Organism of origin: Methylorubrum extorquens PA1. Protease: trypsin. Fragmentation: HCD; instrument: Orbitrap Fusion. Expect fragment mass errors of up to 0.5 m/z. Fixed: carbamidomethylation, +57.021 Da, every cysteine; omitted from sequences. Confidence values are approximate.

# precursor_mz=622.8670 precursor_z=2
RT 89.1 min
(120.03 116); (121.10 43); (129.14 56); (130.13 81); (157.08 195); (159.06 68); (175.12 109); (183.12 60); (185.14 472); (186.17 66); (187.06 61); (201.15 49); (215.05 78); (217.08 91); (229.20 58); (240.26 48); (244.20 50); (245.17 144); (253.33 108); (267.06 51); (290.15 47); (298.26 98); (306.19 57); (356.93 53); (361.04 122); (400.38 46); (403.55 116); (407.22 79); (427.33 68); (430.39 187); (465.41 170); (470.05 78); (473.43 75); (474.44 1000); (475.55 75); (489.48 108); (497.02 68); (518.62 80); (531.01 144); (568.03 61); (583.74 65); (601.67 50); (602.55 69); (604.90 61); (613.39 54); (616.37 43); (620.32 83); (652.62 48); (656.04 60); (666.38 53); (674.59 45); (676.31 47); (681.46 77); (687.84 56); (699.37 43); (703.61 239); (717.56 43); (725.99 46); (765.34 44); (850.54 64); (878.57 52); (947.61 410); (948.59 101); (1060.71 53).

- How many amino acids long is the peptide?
  Peptide length = 12 residues.

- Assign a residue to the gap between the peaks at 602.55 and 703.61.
  Spacing 101.06 -> threonine (T), residue mass 101.05.

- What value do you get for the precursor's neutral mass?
  (m/z − 1.00728) × 2 = 1243.719 Da.

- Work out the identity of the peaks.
  120.03 (immonium F), 129.14 (y(1)-H2O+), 130.13 (y(1)-NH3+), 157.08 (a(2)+), 185.14 (b(2)+), 298.26 (b(3)+), 430.39 (y(4)+), 465.41 (y(9)-H2O++), 474.44 (y(9)++), 531.01 (y(10)++), 602.55 (y(6)+), 703.61 (y(7)+), 850.54 (y(8)+), 947.61 (y(9)+), 948.59 (y(9)+ isotope), 1060.71 (y(10)+)

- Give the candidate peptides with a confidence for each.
  IALPFTGDLGLK
Certainty: 98%